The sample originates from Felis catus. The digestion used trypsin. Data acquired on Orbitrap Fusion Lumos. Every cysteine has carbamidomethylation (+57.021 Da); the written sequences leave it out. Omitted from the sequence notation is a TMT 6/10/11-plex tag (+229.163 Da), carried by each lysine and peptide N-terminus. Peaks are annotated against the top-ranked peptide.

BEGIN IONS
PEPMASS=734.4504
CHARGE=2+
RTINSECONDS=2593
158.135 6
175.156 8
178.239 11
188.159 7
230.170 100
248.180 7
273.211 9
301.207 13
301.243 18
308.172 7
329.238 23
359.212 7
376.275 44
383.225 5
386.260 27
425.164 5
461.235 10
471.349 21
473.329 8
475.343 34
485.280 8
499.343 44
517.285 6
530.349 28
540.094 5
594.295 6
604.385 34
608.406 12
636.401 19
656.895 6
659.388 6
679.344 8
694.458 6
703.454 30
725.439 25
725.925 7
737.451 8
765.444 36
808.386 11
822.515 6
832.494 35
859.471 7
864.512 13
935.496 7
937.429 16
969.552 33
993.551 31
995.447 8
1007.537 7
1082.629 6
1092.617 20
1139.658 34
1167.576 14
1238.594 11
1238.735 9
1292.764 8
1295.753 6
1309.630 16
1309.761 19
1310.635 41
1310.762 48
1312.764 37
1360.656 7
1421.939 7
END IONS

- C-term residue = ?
  Lysine, K.

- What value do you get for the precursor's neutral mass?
  1466.886 Da, found by subtracting 1.00728 from the m/z and multiplying the difference by 2.

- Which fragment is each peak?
  376.275: y1 +K | 475.343: y2 +V | 604.385: y3 +E | 703.454: y4 +V | 832.494: y5 +E | 969.552: y6 +H | 485.280: y6^2 | 1082.629: y7 +L | 1139.658: y8 +G | 329.238: b1 +V | 386.260: b2 +G | 499.343: b3 +L | 636.401: b4 +H | 765.444: b5 +E | 383.225: b5^2 | 864.512: b6 +V | 993.551: b7 +E | 1092.617: b8 +V | 301.243: a1 | 471.349: a3 | 608.406: a4 | 737.451: a5 | 725.439: p-H2O^2 | 308.172: internal-GLH | 230.170: whole tag

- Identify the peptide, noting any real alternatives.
  VGLHEVEVK (confident)

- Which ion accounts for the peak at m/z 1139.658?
  m/z 1139.658 is y8: the last 8 residues (GLHEVEVK), charge 1+.

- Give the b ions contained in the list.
  b1, b2, b3, b4, b5, b6, b7 and b8.